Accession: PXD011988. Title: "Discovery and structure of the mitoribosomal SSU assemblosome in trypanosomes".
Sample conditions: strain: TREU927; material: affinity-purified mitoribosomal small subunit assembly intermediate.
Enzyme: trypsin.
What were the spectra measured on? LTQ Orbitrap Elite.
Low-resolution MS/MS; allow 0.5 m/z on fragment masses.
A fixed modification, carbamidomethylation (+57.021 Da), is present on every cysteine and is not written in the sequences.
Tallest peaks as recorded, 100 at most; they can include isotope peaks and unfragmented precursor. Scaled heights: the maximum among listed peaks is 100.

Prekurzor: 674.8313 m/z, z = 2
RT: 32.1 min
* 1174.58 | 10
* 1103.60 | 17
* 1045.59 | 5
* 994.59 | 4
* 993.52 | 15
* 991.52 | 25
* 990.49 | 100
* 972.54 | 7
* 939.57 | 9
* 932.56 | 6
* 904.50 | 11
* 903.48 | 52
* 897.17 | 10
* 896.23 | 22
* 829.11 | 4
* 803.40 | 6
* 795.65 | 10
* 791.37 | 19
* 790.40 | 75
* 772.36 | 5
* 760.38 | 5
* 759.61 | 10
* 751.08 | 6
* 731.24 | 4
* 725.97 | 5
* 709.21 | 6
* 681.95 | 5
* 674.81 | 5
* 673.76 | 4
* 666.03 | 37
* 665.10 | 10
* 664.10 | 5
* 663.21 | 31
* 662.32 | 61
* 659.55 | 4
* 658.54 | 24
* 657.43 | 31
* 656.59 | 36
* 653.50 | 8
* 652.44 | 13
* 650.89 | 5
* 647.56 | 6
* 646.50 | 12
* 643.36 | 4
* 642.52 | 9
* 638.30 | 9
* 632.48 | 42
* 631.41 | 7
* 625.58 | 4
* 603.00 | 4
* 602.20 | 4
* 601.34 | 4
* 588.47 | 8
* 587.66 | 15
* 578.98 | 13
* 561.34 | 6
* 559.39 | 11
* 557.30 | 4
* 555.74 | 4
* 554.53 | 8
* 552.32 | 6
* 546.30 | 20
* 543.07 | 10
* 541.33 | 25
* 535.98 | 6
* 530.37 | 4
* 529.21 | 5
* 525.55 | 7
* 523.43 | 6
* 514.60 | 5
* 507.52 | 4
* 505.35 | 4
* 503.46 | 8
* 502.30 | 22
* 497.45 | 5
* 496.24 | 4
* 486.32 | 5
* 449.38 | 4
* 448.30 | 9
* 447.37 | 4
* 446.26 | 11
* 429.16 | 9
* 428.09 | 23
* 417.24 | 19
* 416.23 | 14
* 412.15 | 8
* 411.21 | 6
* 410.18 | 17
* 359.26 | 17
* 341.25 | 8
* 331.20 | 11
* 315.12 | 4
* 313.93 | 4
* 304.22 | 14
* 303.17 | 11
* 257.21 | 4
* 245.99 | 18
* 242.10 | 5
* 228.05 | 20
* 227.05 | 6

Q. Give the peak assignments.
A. y2 304.22; y3 417.24; y4 546.30; y6 790.40; y7 903.48; y8 990.49; y9 1103.60; y9^2 552.32; y11^2 631.41; b3 245.99; b4 359.26; b5 446.26; b6 559.39; b8 803.40; b9 932.56; b10 1045.59; y6-H2O 772.36; y8-H2O 972.54; b3-H2O 228.05; b4-H2O 341.25; b6-H2O 541.33; a4 331.20; y10 or b11 1174.58; precursor-H2O^2 666.03; b5 iso1 447.37; y6 iso1 791.37; y7 iso1 904.50; y8 iso1 991.52

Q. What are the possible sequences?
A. SSALSLDEEIER [very high]

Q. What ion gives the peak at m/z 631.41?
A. mz=631.41; ion=y11^2; description=the last 11 residues (SALSLDEEIER), charge 2+

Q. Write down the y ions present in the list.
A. y2, y3, y4, y6, y7, y8, y9 and y11.

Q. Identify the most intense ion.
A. The m/z 990.49 peak is y8, meaning the last 8 residues (SLDEEIER), charge 1+.

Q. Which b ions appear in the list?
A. b3, b4, b5, b6, b8, b9 and b10.